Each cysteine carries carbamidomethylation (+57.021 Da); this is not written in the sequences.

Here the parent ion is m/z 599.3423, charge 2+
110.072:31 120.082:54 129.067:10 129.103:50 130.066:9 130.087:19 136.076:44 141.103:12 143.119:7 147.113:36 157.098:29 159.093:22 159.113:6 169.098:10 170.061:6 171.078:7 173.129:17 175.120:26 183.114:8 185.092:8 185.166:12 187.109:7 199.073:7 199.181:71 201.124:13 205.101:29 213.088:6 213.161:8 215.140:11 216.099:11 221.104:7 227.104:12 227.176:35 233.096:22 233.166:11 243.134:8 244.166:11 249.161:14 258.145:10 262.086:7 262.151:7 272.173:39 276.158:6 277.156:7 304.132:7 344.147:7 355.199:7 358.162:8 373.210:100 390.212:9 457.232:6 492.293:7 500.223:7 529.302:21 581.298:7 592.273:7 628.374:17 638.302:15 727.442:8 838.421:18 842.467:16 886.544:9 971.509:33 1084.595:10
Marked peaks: {"y(1) +K": 147.113, "y(2) +E": 276.158, "y(3) +P": 373.210, "y(5) +GV": 529.302, "y(6) +V": 628.374, "y(7) +V": 727.442, "y(8) +D": 842.467, "y(9) +E": 971.509, "y(10) +L": 1084.595, "b(2) +IL": 227.176, "y(1)-H2O": 129.103, "y(1)-NH3": 130.087, "y(2)-H2O": 258.145, "y(3)-H2O": 355.199, "a(2)": 199.181, "int(EDV)": 344.147, "int(LED)": 358.162, "int(LEDV)": 457.232}
Candidate: ILEDVVGVPEK
P(correct): 0.99
Calculated monoisotopic mass: 1196.6653 Da | Matched intensity: 42% | Cleavages seen: 9 of 10 | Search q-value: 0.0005 | Protein match: Targeting protein for Xklp2 (TPX2, Q9ULW0) | Residues: 466-476 | Species: Homo sapiens | Measured neutral mass: 1196.670 Da | Order not shown by the fragments: G7-V8

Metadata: The sample was prepared from Homo sapiens. Protease used: trypsin. Peptides were fragmented with HCD and the spectra were recorded on Q Exactive.